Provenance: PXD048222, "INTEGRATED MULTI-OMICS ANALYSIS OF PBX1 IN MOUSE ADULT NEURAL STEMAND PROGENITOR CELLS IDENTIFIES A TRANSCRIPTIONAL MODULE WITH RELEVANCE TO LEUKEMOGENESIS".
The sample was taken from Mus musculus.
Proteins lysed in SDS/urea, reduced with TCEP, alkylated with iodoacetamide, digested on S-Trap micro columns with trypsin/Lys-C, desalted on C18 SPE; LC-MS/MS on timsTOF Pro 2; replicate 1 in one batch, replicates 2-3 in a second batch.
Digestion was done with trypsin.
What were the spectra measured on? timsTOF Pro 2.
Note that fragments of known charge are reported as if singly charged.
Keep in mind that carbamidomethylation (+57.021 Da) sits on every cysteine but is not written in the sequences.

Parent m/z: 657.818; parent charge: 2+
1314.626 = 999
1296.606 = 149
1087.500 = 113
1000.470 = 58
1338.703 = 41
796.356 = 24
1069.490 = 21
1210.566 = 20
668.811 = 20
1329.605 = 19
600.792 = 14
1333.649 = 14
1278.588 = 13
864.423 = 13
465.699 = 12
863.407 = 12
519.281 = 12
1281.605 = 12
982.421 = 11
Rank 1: NLSHTQDEGSVK
Match probability: 99%
Modified residues: none; Formula: C53H87N17O22; Monoisotopic mass: 1313.6212 Da; Explained intensity: 80%; Bonds covered: 6 of 11; Source protein: Uveal autoantigen with coiled-coil domains and ankyrin repeats (Uaca, Q8CGB3); Position in protein: 278-289; Species: Mus musculus; Neutral mass: 1313.621 Da
Ions assigned:
1314.626 = 999 precursor
1296.606 = 149 unknown
1087.500 = 113 y(10)
1000.470 = 58 y(9)
1338.703 = 41 unknown
796.356 = 24 b(7)
1069.490 = 21 y(10)-H2O
1210.566 = 20 unknown
668.811 = 20 unknown
1329.605 = 19 unknown
600.792 = 14 y(11)++
1333.649 = 14 unknown
1278.588 = 13 unknown
864.423 = 13 unknown
465.699 = 12 unknown
863.407 = 12 y(8)
519.281 = 12 y(5)
1281.605 = 12 unknown
982.421 = 11 b(9)